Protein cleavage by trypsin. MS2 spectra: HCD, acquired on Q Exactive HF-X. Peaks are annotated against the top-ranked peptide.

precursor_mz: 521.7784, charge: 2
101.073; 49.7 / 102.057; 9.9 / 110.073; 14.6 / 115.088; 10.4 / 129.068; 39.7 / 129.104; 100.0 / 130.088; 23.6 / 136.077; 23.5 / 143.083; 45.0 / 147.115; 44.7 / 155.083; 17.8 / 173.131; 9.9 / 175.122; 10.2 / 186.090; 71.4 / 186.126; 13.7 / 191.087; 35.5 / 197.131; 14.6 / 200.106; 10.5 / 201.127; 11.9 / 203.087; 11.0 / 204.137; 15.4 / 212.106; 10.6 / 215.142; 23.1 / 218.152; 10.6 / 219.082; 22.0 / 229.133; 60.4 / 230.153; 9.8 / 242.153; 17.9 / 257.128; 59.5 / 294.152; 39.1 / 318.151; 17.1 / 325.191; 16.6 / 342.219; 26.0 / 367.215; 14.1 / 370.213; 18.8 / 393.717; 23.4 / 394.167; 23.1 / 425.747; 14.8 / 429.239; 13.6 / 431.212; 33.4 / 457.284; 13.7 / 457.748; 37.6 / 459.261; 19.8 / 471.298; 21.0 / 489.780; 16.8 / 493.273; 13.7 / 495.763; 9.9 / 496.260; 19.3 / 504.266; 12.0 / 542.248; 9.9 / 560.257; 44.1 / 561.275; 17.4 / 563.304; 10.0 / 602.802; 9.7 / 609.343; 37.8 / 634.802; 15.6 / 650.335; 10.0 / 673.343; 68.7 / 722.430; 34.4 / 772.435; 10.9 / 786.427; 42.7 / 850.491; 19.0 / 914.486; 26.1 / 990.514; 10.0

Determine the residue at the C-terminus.
It is lysine (K).

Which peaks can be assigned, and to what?
147.115 -> y1; 294.152 -> y2; 431.212 -> y3; 560.257 -> y4; 673.343 -> y5; 786.427 -> y6; 393.717 -> y6++; 429.239 -> y7++; 914.486 -> y8; 457.748 -> y8++; 129.068 -> b2; 186.090 -> b3; 257.128 -> b4; 370.213 -> b5; 129.104 -> y1-H2O; 130.088 -> y1-NH3; 230.153 -> y2-CH4SO; 367.215 -> y3-CH4SO; 496.260 -> y4-CH4SO; 542.248 -> y4-H2O; 609.343 -> y5-CH4SO; 722.430 -> y6-CH4SO; 850.491 -> y8-CH4SO; 425.747 -> y8-CH4SO++; 101.073 -> a2; 229.133 -> a4; 342.219 -> a5; 489.780 -> precursor-CH4SO++; 200.106 -> int. AGA; 242.153 -> int. GAL; 102.057 -> immonium E; 110.073 -> immonium H

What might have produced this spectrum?
* GAGALLEHM[+15.9949]K | 0.99